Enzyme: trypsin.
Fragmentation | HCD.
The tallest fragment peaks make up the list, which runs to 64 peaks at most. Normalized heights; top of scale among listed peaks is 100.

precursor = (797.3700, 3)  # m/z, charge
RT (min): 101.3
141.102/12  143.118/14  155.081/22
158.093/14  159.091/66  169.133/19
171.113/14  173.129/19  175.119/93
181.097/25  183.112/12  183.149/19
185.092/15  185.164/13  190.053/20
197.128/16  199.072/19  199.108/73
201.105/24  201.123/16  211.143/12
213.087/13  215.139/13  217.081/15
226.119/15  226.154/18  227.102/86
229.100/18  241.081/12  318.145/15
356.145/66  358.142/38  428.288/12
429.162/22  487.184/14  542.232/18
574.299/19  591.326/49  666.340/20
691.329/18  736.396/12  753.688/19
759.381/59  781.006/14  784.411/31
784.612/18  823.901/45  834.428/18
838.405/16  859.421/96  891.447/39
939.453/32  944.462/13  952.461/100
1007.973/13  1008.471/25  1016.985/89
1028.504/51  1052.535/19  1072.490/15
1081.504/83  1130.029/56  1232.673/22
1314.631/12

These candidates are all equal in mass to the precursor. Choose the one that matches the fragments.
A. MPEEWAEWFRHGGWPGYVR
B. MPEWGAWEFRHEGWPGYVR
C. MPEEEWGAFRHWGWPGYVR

A; MPEEWAEWFRHGGWPGYVR. The number of matched b and y ions is 16 for A, 8 for B and 10 for C.

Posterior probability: 99%
Explained peaks:
155.081	internal PG
158.093	y1-NH3
159.091	immonium W
175.119	y1
199.108	internal PE-CO
201.105	a2
227.102	internal PE
229.100	b2
318.145	internal PGY
356.145	internal PEE
358.142	b3
487.184	b4
574.299	y5-NH3
591.326	y5
666.340	y11++
753.688	y18+++
759.381	y12++
823.901	y13++
834.428	y7
859.421	y14++
891.447	y8
952.461	y15++
1007.973	y16-H2O++
1008.471	y16-NH3++
1016.985	y16++
1028.504	y9
1072.490	y17-H2O++
1081.504	y17++
1130.029	y18++